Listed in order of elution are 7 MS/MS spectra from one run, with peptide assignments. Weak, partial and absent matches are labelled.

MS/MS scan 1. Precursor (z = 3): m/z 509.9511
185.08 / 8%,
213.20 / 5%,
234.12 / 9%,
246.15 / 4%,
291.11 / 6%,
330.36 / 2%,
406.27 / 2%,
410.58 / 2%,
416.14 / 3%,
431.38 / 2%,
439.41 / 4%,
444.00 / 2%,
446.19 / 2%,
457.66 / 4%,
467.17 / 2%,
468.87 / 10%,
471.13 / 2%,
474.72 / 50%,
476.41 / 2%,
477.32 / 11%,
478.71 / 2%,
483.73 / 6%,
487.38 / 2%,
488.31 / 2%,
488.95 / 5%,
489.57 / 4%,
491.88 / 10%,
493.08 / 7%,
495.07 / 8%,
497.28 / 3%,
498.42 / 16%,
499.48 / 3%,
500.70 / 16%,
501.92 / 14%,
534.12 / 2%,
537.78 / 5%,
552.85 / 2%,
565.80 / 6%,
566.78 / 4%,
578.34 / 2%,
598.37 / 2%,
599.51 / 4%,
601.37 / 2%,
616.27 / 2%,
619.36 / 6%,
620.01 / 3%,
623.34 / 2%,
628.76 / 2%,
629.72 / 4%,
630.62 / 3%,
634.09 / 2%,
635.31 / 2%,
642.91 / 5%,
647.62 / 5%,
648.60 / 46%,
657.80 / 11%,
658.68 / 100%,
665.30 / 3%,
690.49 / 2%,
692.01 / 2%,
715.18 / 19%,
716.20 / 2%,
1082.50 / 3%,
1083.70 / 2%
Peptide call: LATSPQGLLK(+57.02)EDAK [outside chance]
Neutral mass: 1526.831 Da
Peak assignments: b2+ at 185.08, y10++ at 578.34

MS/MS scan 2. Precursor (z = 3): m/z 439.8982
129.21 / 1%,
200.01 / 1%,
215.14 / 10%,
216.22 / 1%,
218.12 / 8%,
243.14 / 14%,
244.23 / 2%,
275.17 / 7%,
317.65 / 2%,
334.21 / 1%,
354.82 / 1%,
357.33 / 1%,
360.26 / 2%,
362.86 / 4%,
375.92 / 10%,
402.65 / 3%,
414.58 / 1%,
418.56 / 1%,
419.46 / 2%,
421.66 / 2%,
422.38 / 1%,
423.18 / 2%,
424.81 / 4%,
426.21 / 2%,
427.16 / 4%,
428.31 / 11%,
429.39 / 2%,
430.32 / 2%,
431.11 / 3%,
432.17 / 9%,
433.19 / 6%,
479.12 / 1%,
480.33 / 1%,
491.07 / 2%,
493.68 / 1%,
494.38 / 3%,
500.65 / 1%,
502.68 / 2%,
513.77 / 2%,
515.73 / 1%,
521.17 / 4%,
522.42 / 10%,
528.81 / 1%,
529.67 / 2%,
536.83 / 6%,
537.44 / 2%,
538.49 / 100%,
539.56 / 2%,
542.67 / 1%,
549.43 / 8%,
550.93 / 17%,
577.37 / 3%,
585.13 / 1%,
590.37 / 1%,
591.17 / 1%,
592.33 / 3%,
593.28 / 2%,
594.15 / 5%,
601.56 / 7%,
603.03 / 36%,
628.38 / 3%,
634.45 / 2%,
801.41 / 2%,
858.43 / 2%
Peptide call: IEAQNK(+57.02)PFDAK [outside chance]; alternatively IEAQNKPFD(+57.02)AK [outside chance]
Positional isomers that this scan does not fully resolve.
Neutral mass: 1316.673 Da
Peak assignments (best match): a2+ at 215.14, y2+ at 218.12, b2+ at 243.14, y9++ at 538.49, b9++ at 550.93, y10++ at 603.03, y7-H2O+ at 858.43

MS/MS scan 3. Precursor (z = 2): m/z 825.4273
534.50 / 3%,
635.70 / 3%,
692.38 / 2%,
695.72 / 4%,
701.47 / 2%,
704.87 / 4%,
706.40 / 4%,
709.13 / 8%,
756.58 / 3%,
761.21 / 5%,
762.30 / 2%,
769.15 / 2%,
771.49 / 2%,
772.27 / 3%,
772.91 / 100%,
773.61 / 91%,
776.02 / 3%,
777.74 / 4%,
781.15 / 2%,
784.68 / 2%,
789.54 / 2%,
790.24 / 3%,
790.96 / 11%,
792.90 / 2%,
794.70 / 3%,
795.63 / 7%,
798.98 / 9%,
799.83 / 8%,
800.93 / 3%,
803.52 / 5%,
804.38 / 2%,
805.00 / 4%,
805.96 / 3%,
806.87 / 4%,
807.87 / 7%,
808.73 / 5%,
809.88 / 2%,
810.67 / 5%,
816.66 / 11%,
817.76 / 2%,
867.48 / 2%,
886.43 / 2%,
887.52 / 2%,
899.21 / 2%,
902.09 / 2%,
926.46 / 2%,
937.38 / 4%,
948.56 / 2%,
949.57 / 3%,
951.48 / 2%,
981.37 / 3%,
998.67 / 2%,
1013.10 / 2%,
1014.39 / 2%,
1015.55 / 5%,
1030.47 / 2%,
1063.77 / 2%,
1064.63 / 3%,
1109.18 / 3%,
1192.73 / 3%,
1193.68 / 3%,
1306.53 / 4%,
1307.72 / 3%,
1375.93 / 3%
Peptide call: SKQ(+0.98)LEDELATMQKK [outside chance]; alternatively SKQLEDELATMQKK via the M+1 peak [outside chance]; alternatively SKQLEDELATMQ(+0.98)KK [outside chance]
Neutral mass: 1648.840 Da
Peak assignments (best match): y4+ at 534.50, y6+ at 706.40, y13-H2O++ at 772.91, prec-H2O++ at 816.66, b8-H2O+ at 926.46, y8+ at 948.56, b9+ at 1015.55, y10+ at 1192.73

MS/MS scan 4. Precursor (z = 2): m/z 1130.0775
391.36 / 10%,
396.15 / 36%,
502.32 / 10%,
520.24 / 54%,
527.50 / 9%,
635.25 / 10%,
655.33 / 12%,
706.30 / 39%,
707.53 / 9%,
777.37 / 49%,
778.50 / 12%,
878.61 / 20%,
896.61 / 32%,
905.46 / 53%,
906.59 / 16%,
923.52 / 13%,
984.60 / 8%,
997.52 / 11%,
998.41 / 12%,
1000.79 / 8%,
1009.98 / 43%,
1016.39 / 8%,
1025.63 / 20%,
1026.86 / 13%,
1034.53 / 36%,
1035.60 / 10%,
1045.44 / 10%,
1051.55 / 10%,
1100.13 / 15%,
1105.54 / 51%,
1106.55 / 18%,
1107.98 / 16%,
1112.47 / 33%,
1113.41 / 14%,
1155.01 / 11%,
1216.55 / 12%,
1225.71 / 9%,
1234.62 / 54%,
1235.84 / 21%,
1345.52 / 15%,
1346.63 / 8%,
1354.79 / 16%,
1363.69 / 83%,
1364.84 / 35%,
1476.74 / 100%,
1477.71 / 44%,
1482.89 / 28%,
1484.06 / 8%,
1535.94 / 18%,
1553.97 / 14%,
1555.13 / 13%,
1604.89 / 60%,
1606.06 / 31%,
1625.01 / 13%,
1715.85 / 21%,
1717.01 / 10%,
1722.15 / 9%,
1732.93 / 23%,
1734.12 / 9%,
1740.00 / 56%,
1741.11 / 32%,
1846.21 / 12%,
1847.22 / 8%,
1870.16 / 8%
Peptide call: (+57.02)-LATALQKLEEAEKAADESER [probable]
Theoretical neutral mass: 2258.1390 Da; Neutral mass: 2258.140 Da
Peak assignments: y3+ at 391.36, y4-H2O+ at 502.32, y4+ at 520.24, b5+ at 527.50, y5+ at 635.25, b6+ at 655.33, y6+ at 706.30, y7+ at 777.37, y7+ M+1 at 778.50, b8-H2O+ at 878.61, b8+ at 896.61, y8+ at 905.46, y8+ M+1 at 906.59, y16++ at 923.52, y18-H2O++ at 1000.79, y18++ at 1009.98, b9+ at 1025.63, y9+ at 1034.53, y9+ M+1 at 1035.60, y10+ at 1105.54, y10+ M+1 at 1106.55, y11-H2O+ at 1216.55, b11+ at 1225.71, y11+ at 1234.62, b12+ at 1354.79, y12+ at 1363.69, y12+ M+1 at 1364.84, y13+ at 1476.74, y13+ M+1 at 1477.71, b13+ at 1482.89, b13+ M+1 at 1484.06, b14-H2O+ at 1535.94, b14+ at 1553.97, b14+ M+1 at 1555.13, y14+ at 1604.89, y14+ M+1 at 1606.06, b15+ at 1625.01, y15-NH3+ at 1715.85, y15-NH3+ M+1 at 1717.01, y15+ at 1732.93, y15+ M+1 at 1734.12, b16+ at 1740.00, b16+ M+1 at 1741.11

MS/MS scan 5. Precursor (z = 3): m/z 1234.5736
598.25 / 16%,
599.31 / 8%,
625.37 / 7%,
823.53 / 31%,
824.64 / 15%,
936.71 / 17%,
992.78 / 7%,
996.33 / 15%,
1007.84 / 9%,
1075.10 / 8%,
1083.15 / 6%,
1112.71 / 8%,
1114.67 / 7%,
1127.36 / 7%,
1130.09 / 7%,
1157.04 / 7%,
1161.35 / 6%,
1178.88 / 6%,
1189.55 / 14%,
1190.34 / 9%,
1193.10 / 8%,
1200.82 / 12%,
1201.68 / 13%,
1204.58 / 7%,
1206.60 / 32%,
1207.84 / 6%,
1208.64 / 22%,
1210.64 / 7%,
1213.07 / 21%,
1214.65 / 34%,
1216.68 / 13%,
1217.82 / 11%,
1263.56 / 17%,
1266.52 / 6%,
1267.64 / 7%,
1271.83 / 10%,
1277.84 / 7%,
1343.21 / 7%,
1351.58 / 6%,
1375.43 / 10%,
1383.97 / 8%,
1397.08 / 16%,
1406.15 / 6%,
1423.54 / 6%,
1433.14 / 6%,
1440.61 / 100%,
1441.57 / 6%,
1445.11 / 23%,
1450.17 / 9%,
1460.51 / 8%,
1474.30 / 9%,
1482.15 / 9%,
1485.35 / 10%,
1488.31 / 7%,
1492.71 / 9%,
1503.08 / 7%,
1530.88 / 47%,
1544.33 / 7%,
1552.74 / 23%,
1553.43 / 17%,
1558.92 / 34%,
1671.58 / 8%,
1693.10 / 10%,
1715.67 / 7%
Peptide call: TGDSGPAGPP(+15.99)GPP(+15.99)GPP(+15.99)GPP(+15.99)GPPSGGYDFSFLPQPPQEK [outside chance]
Neutral mass: 3700.699 Da
Peak assignments: y5+ at 598.25, y5+ M+1 at 599.31, b8-H2O+ at 625.37, y7+ at 823.53, y7+ M+1 at 824.64, y8+ at 936.71, y18++ at 996.33, b27++ at 1193.10, y23++ at 1214.65, y24++ at 1263.56, b28++ at 1266.52, b30++ at 1383.97, y27++ at 1397.08, b31++ at 1440.61, y29++ at 1482.15, b33++ at 1552.74, y31++ at 1558.92, y34++ at 1671.58

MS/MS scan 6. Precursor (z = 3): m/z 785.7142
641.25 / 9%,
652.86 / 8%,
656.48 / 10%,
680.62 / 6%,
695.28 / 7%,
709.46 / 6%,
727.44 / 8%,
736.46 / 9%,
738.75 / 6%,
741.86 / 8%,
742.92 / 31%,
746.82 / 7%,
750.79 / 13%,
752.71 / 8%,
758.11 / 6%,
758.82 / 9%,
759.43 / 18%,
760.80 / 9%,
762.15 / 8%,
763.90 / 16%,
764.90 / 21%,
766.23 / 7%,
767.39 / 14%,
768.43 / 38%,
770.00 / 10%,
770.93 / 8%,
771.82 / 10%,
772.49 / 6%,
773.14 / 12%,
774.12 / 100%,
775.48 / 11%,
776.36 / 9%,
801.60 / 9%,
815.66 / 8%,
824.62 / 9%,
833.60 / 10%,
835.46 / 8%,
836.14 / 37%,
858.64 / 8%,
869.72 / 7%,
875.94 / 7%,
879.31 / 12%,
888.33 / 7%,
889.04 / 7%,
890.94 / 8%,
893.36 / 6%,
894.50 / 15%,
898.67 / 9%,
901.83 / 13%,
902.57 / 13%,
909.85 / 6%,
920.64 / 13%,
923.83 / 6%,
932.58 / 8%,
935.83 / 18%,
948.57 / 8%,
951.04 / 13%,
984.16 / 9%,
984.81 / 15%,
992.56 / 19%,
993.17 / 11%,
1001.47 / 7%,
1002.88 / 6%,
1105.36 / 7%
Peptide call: ENKNLQEEISDLTEQLGSTGK with a sodium ion in place of a proton (+21.982 Da) (unlocalised) [outside chance]
Neutral mass: 2354.121 Da
Peak assignments: b6+ at 727.44, y20+++ at 742.92, b14++ at 833.60, y9+ at 920.64, y18++ at 992.56

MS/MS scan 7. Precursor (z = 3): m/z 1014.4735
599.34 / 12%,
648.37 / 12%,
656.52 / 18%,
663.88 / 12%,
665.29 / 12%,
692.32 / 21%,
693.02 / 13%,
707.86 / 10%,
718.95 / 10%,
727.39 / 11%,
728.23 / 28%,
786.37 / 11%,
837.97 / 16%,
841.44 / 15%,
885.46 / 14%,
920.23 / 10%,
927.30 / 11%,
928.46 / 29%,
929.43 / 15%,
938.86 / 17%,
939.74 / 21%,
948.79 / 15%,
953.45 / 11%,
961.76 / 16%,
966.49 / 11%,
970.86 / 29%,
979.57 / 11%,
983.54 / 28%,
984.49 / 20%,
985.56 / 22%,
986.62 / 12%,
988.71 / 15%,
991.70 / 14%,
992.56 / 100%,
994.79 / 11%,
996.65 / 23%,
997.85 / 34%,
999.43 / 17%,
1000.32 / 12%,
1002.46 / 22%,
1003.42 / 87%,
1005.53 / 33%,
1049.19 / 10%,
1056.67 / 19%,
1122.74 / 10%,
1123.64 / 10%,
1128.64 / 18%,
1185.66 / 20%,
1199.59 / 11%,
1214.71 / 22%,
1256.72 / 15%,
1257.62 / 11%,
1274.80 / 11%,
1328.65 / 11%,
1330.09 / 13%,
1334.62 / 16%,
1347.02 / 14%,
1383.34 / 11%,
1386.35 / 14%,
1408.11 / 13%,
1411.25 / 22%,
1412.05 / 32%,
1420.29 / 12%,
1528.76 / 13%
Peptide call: unassigned
Neutral mass: 3040.399 Da

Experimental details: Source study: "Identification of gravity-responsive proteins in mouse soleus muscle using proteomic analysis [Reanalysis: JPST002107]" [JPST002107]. This sample is of Mus musculus origin. Sample details: strain: C57BL/6J; material: soleus muscle; treatment: hindlimb unloading. The proteins had been digested by trypsin. Instrument of acquisition: LTQ Orbitrap Elite. Fragment masses are of low resolution, good to about 0.5 m/z.